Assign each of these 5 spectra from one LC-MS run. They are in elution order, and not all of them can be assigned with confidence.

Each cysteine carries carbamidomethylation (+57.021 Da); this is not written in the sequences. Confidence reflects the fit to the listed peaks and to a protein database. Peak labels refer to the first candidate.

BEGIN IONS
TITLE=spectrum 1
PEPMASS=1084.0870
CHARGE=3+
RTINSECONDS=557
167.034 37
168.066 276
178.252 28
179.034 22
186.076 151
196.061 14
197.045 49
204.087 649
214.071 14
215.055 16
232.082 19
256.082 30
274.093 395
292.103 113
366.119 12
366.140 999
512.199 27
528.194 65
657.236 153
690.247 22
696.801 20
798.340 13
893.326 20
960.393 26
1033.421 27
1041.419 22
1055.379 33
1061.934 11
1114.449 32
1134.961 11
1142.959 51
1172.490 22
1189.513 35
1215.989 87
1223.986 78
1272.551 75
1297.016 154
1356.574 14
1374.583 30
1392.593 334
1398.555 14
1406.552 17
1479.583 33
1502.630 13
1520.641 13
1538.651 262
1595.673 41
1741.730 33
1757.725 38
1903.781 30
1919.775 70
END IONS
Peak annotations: no assignments
Ranked matches: unidentified

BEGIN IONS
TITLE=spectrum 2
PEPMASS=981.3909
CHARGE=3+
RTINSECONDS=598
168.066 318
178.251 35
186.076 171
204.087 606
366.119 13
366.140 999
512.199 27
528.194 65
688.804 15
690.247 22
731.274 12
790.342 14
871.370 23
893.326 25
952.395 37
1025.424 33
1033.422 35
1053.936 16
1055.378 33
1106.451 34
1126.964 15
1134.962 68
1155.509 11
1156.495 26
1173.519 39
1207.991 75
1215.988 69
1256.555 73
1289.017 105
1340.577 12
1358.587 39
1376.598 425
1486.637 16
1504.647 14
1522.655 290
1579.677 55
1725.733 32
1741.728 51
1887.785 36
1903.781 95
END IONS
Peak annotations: no assignments
Ranked matches: none found

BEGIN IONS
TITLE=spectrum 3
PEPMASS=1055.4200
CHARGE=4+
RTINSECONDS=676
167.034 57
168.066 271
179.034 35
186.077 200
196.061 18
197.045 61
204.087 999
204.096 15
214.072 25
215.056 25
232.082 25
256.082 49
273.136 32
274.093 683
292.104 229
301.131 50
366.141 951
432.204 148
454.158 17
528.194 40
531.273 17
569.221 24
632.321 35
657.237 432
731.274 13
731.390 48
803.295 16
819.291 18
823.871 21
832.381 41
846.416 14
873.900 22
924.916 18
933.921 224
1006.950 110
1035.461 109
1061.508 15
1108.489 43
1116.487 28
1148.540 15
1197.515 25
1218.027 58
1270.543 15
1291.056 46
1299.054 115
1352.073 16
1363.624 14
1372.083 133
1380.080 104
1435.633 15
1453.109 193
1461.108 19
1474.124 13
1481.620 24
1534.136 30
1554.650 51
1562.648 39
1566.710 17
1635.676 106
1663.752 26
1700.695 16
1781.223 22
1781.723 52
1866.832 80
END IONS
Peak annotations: y3 432.20 | y4 531.27 | y5 632.32 | y6 731.39 | y7 846.42 | y9 1061.51 | y10 1148.54 | y12 1363.62 | b2 301.13 | a2 273.14 | HexNAc-2H2O 168.07 | HexNAc-H2O 186.08 | HexNAc 204.09 | NeuAc-H2O 274.09 | NeuAc 292.10 | HexHexNAc 366.14 | Hex2HexNAc 528.19 | HexHexNAcNeuAc 657.24 | Y0 2+ 832.38 | Y1 2+ 933.92 | Y1+Fuc 2+ 1006.95 | Y2 2+ 1035.46 | Y2+Fuc 2+ 1108.49 | Y3 2+ 1116.49 | Y4 2+ 1197.52 | Y0 1663.75 | Y1 1866.83
Ranked matches:
#1 HYTN(+2553.91)SSQDVTVPCR isolated at M+1 0.90
Theoretical neutral mass: 4216.6517 Da
Matched intensity: 76%
Order taken from the database: H1-Y2, T3-N4, S6-Q7, P12-R14

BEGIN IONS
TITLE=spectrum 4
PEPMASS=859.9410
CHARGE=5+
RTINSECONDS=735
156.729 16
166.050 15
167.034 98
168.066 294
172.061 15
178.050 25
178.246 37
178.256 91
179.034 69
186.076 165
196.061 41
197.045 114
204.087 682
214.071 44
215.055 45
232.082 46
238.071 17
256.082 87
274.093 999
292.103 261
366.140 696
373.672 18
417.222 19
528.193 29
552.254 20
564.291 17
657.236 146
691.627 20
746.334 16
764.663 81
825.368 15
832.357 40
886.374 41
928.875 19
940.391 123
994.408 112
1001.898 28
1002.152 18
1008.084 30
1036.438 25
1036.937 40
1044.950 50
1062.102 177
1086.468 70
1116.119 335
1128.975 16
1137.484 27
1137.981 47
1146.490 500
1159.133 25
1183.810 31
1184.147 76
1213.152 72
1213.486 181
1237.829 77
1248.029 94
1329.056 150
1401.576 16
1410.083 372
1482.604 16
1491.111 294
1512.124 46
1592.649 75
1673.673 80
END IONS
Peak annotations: y4 417.22 | y5 564.29 | y7 825.37 | b4 552.25 | b6 746.33 | b6 2+ 373.67 | HexNAc-2H2O 168.07 | HexNAc-H2O 186.08 | HexNAc 204.09 | NeuAc-H2O 274.09 | NeuAc 292.10 | HexHexNAc 366.14 | Hex2HexNAc 528.19 | HexHexNAcNeuAc 657.24 | Y1 3+ 764.66 | Y2 3+ 832.36 | Y3 3+ 886.37 | Y4 3+ 940.39 | Y5 3+ 994.41 | Y0 2+ 1044.95 | Y1 2+ 1146.49 | Y2 2+ 1248.03 | Y3 2+ 1329.06 | Y4 2+ 1410.08 | Y5 2+ 1491.11
Ranked matches:
#1 RHEEGHMLN(+2204.77)CTCFGQGR isolated at M+2 0.90
Theoretical neutral mass: 4292.6561 Da
Matched intensity: 69%
Taxon: Homo sapiens
Order taken from the database: R1-E4, G5-H6, M7-C10, T11-C12, G14-R17

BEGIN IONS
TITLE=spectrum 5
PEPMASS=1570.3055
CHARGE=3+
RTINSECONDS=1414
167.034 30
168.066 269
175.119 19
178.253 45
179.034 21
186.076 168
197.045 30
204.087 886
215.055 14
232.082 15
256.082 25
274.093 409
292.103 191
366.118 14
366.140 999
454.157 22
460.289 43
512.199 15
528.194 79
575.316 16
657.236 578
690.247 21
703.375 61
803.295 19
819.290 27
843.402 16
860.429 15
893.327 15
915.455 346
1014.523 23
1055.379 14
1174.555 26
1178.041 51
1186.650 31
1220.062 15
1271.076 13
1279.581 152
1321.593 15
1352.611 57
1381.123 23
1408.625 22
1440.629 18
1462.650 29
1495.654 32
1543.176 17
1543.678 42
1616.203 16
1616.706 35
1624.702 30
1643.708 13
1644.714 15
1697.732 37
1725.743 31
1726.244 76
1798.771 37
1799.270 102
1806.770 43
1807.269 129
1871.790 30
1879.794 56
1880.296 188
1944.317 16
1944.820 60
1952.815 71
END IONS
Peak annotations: y1 175.12 | y4 460.29 | y5 575.32 | y6 703.38 | y8 915.46 | y9 1014.52 | y10 1174.56 | y11 1321.59 | y12 1408.63 | y13 1495.65 | b8 860.43 | b13 1440.63 | b8-NH3 843.40 | HexNAc-2H2O 168.07 | HexNAc-H2O 186.08 | HexNAc 204.09 | HexHexNAc 366.14 | Hex2HexNAc 528.19 | Y0 2+ 1178.04 | Y1 2+ 1279.58 | Y2 2+ 1381.12 | Y4 2+ 1543.18 | Y4 2+ isotope 1543.68
Ranked matches:
#1 GLTFQQNASSM(+15.99)CVPDQDTAIR with an N-glycan of about 2353 Da, composition not settled, taking the precursor as the M+1 isotope peak 0.90

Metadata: The origin of the sample is Homo sapiens. Enzyme: trypsin. Run on Orbitrap Fusion Lumos, fragmented with HCD.